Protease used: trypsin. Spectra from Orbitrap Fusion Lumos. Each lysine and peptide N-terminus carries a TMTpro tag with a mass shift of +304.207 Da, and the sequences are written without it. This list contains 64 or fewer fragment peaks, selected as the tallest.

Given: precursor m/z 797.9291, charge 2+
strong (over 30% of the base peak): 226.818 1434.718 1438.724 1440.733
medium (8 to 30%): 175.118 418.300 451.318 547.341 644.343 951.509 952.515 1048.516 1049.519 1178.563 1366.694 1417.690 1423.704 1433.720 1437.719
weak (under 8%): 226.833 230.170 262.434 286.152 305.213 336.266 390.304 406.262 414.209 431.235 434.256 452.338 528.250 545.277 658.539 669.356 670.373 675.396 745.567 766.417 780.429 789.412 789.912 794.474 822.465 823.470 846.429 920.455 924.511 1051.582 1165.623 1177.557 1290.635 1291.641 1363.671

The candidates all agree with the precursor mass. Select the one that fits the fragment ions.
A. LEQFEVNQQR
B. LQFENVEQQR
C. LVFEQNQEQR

A

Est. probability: 0.99
Peak annotations: 175.118 [y1 +R]; 431.235 [y3 +QQ]; 545.277 [y4 +N]; 644.343 [y5 +V]; 920.455 [y7 +FE]; 1048.516 [y8 +Q]; 1177.557 [y9 +E]; 418.300 [b1 +L]; 547.341 [b2 +E]; 675.396 [b3 +Q]; 822.465 [b4 +F]; 951.509 [b5 +E]; 286.152 [y2-NH3]; 414.209 [y3-NH3]; 528.250 [y4-NH3]; 390.304 [a1]; 794.474 [a4]; 789.412 [precursor-NH3^2]; 305.213 [whole tag]; 952.515 [b5 13C]; 1049.519 [y8 13C]